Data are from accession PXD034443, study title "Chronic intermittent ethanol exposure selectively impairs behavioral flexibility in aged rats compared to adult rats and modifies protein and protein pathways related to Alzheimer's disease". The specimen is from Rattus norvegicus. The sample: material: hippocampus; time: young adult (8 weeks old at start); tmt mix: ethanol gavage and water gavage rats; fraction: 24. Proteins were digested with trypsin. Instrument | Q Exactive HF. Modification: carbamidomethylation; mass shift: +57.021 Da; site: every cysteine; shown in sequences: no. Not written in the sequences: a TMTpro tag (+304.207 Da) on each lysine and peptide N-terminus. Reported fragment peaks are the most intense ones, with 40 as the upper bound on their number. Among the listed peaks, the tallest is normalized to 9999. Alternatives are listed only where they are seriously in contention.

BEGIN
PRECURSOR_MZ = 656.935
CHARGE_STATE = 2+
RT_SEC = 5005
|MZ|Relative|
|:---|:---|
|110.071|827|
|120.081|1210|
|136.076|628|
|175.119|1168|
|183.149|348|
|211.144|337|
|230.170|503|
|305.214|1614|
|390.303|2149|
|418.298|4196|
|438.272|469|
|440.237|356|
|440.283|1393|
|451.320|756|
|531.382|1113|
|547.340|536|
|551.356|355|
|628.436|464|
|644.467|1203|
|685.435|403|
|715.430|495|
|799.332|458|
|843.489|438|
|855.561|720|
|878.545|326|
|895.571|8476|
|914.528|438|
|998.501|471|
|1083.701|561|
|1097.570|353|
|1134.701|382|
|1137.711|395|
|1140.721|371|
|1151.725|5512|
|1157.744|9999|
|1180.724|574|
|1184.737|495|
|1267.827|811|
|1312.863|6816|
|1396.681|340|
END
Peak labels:
175.119: y1
305.214: intact tag
390.303: a1
418.298: b1
438.272: int PIVAG
551.356: int PIVAGI
628.436: b3
685.435: y7
855.561: b6
878.545: y9-NH3
895.571: y9
1312.863: p
Rank 1: IPIVAGIVAR (0.90)
Modifications: only the fixed ones
Chemical formula: C55[13C]7H110N14[15N]2O14
Share of listed intensity explained: 46%
Bonds covered: 4 of 9
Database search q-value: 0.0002
Observed mass: 1311.855 Da
Order taken from the database: P2-I3, V4-G6, I7-A9